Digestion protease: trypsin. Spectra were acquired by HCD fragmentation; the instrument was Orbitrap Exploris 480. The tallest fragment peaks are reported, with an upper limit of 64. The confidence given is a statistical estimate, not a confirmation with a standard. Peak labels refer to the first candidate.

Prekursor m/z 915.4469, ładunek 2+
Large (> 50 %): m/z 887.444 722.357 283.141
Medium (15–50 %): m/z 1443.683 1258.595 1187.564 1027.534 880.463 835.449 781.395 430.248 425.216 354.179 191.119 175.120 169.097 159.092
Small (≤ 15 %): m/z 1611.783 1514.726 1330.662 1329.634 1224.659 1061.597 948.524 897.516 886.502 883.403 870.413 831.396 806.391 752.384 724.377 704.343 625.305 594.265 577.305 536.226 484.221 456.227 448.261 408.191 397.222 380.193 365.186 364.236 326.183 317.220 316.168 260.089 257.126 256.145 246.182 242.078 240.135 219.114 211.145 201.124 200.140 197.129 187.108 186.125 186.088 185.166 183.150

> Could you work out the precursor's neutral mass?
From (m/z − 1.00728) × 2 we get 1828.879 Da.

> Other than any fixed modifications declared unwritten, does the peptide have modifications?
Yes. On the peptide: carbamidomethylation on C8.

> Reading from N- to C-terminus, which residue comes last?
It is lysine (K).

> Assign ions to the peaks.
246.182 -> y2, 317.220 -> y3, 448.261 -> y4, 577.305 -> y5, 724.377 -> y6, 781.395 -> y7, 880.463 -> y8, 1027.534 -> y9, 1187.564 -> y10, 1258.595 -> y11, 1329.634 -> y12, 1443.683 -> y13, 1514.726 -> y14, 1611.783 -> y15, 806.391 -> y15²⁺, 219.114 -> b2, 316.168 -> b3, 430.248 -> y4-H2O, 484.221 -> b5-NH3, 191.119 -> a2, 257.126 -> ANA internal, 283.141 -> PAN internal, 354.179 -> PANA internal, 425.216 -> PANAA internal

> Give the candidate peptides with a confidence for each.
* AFPANAAC[Carbamidomethyl]FVGFEMAVK | probable, 90%

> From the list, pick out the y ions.
y2, y3, y4, y5, y6, y7, y8, y9, y10, y11, y12, y13, y14 and y15.